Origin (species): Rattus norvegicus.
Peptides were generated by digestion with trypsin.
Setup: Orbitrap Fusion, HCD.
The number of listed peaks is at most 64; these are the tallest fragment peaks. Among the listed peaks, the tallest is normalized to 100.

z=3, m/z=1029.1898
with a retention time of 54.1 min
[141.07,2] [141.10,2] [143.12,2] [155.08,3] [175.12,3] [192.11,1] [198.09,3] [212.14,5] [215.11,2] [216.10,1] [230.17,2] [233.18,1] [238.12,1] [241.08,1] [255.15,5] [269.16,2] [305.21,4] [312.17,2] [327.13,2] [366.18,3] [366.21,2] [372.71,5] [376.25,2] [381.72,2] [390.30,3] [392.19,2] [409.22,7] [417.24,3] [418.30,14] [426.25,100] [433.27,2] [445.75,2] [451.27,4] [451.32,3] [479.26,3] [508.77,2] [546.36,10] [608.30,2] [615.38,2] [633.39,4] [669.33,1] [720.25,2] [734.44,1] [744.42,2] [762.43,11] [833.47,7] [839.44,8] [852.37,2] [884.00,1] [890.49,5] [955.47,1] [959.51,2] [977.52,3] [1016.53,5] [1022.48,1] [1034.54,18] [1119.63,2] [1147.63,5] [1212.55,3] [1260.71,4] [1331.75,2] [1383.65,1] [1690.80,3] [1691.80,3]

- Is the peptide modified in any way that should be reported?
  Yes, the following: a TMTpro tag on the N-terminus and oxidation on M15.

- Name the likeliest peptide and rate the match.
  * (tmtpro)-LQSEAGSGILAPAGM(ox)GLEEDGLQDPGPR - 0.99

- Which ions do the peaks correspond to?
  internal PG 155.08, y1 175.12, internal QS-H2O 198.09, internal QS 216.10, y2-NH3 255.15, whole tag 305.21, y3-NH3 312.17, a1 390.30, y4-NH3 409.22, b1 418.30, y4 426.25, b2 546.36, b3-H2O 615.38, b3 633.39, y6 669.33, a4 734.44, b4-H2O 744.42, b4 762.43, b5 833.47, y8 839.44, b6 890.49, b7-H2O 959.51, b7 977.52, b8-H2O 1016.53, b8 1034.54, a9 1119.63, b9 1147.63, y11 1212.55, b10 1260.71, b11 1331.75, y17-CH4SO 1690.80, y17-CH4SO M+1 1691.80

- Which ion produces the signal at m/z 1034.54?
  The peak at m/z 1034.54 comes from b8, that is, the first 8 residues (LQSEAGSG), charge 1+.

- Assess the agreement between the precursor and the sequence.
  Theoretical m/z 1029.1859; mass error +3.8 ppm.